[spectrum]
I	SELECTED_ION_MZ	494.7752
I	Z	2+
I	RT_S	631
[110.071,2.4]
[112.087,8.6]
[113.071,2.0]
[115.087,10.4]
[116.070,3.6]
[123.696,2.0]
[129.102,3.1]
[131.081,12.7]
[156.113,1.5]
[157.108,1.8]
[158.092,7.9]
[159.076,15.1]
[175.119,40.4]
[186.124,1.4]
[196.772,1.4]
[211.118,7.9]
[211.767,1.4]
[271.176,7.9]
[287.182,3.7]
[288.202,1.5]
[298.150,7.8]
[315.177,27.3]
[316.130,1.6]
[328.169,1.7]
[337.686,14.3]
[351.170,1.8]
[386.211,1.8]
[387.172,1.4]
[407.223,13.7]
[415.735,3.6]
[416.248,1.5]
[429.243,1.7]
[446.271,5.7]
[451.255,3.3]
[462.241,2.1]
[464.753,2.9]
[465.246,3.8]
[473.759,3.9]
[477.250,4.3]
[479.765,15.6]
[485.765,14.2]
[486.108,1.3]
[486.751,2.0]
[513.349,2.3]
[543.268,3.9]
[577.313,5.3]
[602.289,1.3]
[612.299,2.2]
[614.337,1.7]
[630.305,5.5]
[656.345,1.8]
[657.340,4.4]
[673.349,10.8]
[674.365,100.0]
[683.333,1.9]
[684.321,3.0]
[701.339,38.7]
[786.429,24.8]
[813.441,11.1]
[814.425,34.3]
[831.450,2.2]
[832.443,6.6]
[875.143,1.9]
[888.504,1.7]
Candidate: SARPMSALR, probability 0.90
Molecular formula: C40H73N15O12S; Theoretical neutral mass: 987.5284 Da; Matched intensity: 81%; Bonds covered: 8 of 8; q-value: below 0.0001; From protein: Citrate synthase (Amuc_1572, B2ULK6); Location: 97-105; Taxon: Akkermansia muciniphila; Order taken from the database: none
Peak assignments: 175.119 y1 +R | 288.202 y2 +L | 446.271 y4 +SA | 577.313 y5 +M | 674.365 y6 +P | 337.686 y6++ | 415.735 y7++ +R | 451.255 y8++ +A | 159.076 b2 +SA | 315.177 b3 +R | 543.268 b5 +PM | 630.305 b6 +S | 701.339 b7 +A | 351.170 b7++ | 814.425 b8 +L | 157.108 y1-H2O | 158.092 y1-NH3 | 271.176 y2-NH3 | 429.243 y4-NH3 | 657.340 y6-NH3 | 813.441 y7-NH3 | 407.223 y7-NH3++ | 298.150 b3-NH3 | 683.333 b7-H2O | 131.081 a2 | 287.182 a3 | 673.349 a7 | 786.429 a8 | 485.765 precursor-H2O++ | 316.130 int(PMS) | 387.172 int(PMSA) | 112.087 imm(R-NH3)

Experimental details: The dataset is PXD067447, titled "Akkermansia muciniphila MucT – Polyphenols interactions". Sample organism: Akkermansia muciniphila ATCC BAA-835. Conditions of this sample: strain: MucT (ATCC BAA-835); material: cells; medium: basal medium; treatment: vehicle control; time: 21 h. The proteins underwent trypsin digestion. Data were collected with HCD fragmentation on Orbitrap Exploris 480.